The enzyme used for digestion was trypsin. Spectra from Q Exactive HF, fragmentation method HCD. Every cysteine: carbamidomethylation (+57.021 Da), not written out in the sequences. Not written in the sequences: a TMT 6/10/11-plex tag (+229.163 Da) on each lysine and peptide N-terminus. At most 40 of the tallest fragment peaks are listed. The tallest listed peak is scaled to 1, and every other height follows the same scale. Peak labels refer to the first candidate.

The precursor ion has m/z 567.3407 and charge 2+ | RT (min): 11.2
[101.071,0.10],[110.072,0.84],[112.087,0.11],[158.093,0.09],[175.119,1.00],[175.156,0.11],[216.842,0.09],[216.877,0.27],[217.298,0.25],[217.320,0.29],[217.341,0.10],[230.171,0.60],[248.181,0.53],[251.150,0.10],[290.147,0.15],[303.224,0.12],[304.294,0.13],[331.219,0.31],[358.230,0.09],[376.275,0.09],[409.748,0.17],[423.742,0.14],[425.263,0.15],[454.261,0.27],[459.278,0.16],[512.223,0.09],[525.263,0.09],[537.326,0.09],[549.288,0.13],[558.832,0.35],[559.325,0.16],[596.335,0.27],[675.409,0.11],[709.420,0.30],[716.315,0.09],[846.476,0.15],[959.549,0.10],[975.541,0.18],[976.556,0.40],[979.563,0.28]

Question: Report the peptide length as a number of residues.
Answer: It contains 7 residues.

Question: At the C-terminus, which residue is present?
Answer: Arginine, written R.

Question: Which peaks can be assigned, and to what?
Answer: 101.071 [imm. Q], 110.072 [imm. H], 112.087 [imm. R-17], 158.093 [y1-17], 175.119 [y1], 230.171 [intact tag], 251.150 [internal-HL], 303.224 [a1], 331.219 [b1], 423.742 [b5^2], 425.263 [y3], 459.278 [b2], 558.832 [precursor-17^2], 596.335 [b3], 675.409 [y5], 709.420 [b4], 846.476 [b5], 959.549 [b6]

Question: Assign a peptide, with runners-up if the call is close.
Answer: TQHLHLR
Estimated probability: 0.95

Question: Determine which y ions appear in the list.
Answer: y1, y3 and y5.

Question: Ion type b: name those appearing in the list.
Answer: b1, b2, b3, b4, b5 and b6.